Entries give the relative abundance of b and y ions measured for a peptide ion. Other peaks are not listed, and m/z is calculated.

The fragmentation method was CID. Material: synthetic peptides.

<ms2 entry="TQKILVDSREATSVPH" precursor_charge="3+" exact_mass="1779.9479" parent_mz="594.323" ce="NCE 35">
<mass_to_charge>179.608 220.119 230.114 236.150 253.130 306.161 342.226 352.198 358.208 370.682 439.230 443.256 448.733 471.293 492.249 521.306 540.278 549.762 584.377 585.828 599.297 611.315 621.346 655.839 671.870 683.445 712.381 715.386 764.920 776.428 798.472 813.446 840.457 885.504 896.458 983.490 1041.605 1098.517 1170.648 1197.586 1241.685 1342.733 1429.765 1528.833</mass_to_charge>
<I>1 1 11 6 33 1 1 1 5 1 8 1 1 19 100 5 7 9 17 25 2 2 4 40 5 7 45 13 34 73 44 39 3 1 1 1 2 1 1 1 1 1 1 1</I>
<label>"b3^2+" "y4^2+" "b2" "b4^2+" "y2" "y6^2+" "b6^2+" "y3" "b3" "y7^2+" "y4" "b8^2+" "y8^2+" "b4" "y9^2+" "b9^2+" "y5" "y10^2+" "b5" "b10^2+" "y11^2+" "y6" "b11^2+" "y12^2+" "b12^2+" "b6" "y13^2+" "b13^2+" "b14^2+" "y14^2+" "b7" "b15^2+" "y15^2+" "b8" "y8" "y9" "b9" "y10" "b10" "y11" "b11" "b12" "b13" "b14"</label>
</ms2>

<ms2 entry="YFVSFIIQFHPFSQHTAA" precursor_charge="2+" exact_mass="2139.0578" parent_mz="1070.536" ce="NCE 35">
<mass_to_charge>311.139 399.199 410.207 497.239 498.238 527.257 571.773 614.289 635.802 644.308 690.361 692.344 748.886 757.392 761.358 763.895 807.411 822.420 858.410 870.476 871.440 915.470 939.970 989.005 990.494 995.469 998.535 1142.538 1145.603 1270.596 1282.662 1379.715 1383.680 1496.765 1526.783 1613.815 1643.833 1730.865 1741.874 1829.933 1878.933 1977.002</mass_to_charge>
<I>2 6 3 5 2 11 2 9 1 8 2 2 3 21 9 2 2 9 100 15 8 10 22 4 40 58 12 55 23 37 96 3 76 32 19 6 8 9 19 1 1 1</I>
<label>"b2" "y4" "b3" "b4" "y9^2+" "y5" "y10^2+" "y6" "y11^2+" "b5" "b11^2+" "y12^2+" "y13^2+" "b6" "y7" "b12^2+" "b13^2+" "y14^2+" "y8" "b7" "b14^2+" "y16^2+" "b15^2+" "y17^2+" "b16^2+" "y9" "b8" "y10" "b9" "y11" "b10" "b11" "y12" "y13" "b12" "b13" "y14" "y15" "b14" "y16" "b15" "y17"</label>
</ms2>

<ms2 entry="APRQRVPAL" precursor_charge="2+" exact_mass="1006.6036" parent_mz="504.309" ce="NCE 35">
<mass_to_charge>169.097 203.139 227.132 278.184 300.192 305.183 325.198 342.214 354.717 399.260 403.243 420.264 438.762 453.257 468.791 555.361 609.358 683.420 708.426 805.479 839.521 876.516 936.574</mass_to_charge>
<I>20 4 1 1 38 60 10 1 45 13 52 36 100 5 11 9 6 29 4 1 1 3 1</I>
<label>"b2" "y2" "b4^2+" "y5^2+" "y3" "b5^2+" "b3" "y6^2+" "b6^2+" "y4" "b7^2+" "y7^2+" "b8^2+" "b4" "y8^2+" "y5" "b5" "y6" "b6" "b7" "y7" "b8" "y8"</label>
</ms2>

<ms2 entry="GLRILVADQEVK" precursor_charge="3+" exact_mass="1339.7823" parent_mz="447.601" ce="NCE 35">
<mass_to_charge>147.113 171.113 188.116 246.181 252.145 277.195 309.658 326.729 327.214 345.177 362.247 375.224 394.711 419.761 440.298 451.253 483.790 503.282 507.795 548.311 553.382 585.846 597.846 618.309 642.388 652.450 689.346 723.488 788.415 838.515 901.499 966.573 1095.616</mass_to_charge>
<I>7 1 1 7 1 21 10 86 86 72 36 5 33 11 7 1 6 14 1 11 39 6 32 55 1 42 100 7 16 1 1 1 1</I>
<label>"y1" "b2" "y3^2+" "y2" "y4^2+" "b5^2+" "y5^2+" "b6^2+" "b3" "y6^2+" "b7^2+" "y3" "y7^2+" "b8^2+" "b4" "y8^2+" "b9^2+" "y4" "y9^2+" "b10^2+" "b5" "y10^2+" "b11^2+" "y5" "y11^2+" "b6" "y6" "b7" "y7" "b8" "y8" "b9" "b10"</label>
</ms2>